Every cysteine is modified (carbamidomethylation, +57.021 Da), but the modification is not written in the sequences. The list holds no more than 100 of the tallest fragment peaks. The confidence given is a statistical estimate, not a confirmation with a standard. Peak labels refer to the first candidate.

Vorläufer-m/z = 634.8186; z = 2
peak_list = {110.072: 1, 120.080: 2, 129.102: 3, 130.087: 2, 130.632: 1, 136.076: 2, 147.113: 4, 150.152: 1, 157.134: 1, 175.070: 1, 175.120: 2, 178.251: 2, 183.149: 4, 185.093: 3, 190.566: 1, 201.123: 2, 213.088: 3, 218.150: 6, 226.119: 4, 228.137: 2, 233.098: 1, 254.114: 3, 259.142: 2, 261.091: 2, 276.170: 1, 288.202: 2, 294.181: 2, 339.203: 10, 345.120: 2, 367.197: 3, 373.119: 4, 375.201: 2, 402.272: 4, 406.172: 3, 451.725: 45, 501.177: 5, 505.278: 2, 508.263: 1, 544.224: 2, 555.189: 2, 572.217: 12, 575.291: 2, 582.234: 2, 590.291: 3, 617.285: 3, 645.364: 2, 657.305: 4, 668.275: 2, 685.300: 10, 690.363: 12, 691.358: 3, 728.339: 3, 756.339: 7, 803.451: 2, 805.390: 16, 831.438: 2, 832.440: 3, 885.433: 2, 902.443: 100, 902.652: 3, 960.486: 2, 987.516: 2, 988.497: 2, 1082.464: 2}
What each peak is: y1 (147.113), y2 (218.150), y4 (402.272), y6 (690.363), y7 (805.390), y8 (902.443), y8^2 (451.725), y9^2 (508.263), b3 (254.114), b4 (367.197), y1-18 (129.102), y1-17 (130.087), y2-17 (201.123), a3 (226.119), a4 (339.203), int PD-28 (185.093), int PD (213.088), int PDC (373.119), int PDCQ (501.177), int PDCQA (572.217), int PDCQAL (685.300)
Suggested sequence: [Gln->pyro-Glu]-QAALPDCQALAK (0.99)
Mods: cyclisation to pyroglutamate on the N-terminus
Monoisotopic mass: 1267.6231 Da
Explained intensity: 73%
Bonds covered: 7 of 11
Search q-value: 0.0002
Source protein: Putative cuticle collagen 91 (col-91, P34391)
Organism: Caenorhabditis elegans
Stretches of unproven order: Q1-A3, C7-Q8, A9-L10

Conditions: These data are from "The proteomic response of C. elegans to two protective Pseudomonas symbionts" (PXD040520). Sample: Caenorhabditis elegans. The study asks how two protective Pseudomonas isolates from the natural C. elegans microbiota change the host proteome. Wild-type worms were raised on peptone-free medium plates with lawns of P. lurida MYb11, P. fluorescens MYb115 or the control E. coli OP50, and were harvested as young adults, with four biological replicates per diet. Conditions of this sample: material: whole body; genotype: wild type; treatment: Pseudomonas lurida MYb11; time: 12 h post L4 (young adult); medium: peptone-free medium plates. Protein digestion was performed with trypsin. The measurements used Orbitrap Fusion Lumos as the mass spectrometer and HCD for fragmentation.